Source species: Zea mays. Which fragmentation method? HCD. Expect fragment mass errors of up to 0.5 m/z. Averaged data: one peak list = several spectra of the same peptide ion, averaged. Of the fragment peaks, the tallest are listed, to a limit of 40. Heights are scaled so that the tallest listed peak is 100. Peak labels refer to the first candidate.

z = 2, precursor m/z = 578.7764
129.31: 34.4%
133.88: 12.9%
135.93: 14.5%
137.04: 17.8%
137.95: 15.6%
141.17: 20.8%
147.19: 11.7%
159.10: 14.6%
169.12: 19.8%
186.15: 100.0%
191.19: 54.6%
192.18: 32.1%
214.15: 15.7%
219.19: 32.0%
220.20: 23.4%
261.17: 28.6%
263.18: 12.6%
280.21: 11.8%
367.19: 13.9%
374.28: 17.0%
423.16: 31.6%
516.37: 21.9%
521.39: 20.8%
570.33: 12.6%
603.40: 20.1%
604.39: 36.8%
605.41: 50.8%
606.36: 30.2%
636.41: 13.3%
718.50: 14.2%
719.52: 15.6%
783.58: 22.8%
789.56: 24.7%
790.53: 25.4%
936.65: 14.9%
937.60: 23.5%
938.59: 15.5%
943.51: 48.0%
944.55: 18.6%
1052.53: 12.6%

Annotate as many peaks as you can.
y(1) at 147.19; y(2) at 261.17; y(7) at 943.51; b(2) at 214.15; y(1)-H2O at 129.31; a(2) at 186.15; y(3) or b(3) at 374.28; y(4) or b(4) at 521.39; y(5) or b(5) at 636.41; y(6) or b(6) at 783.58; y(7) isotope at 944.55

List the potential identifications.
NVC[Carbamidomethyl]FDFLNK
ID confidence: near certain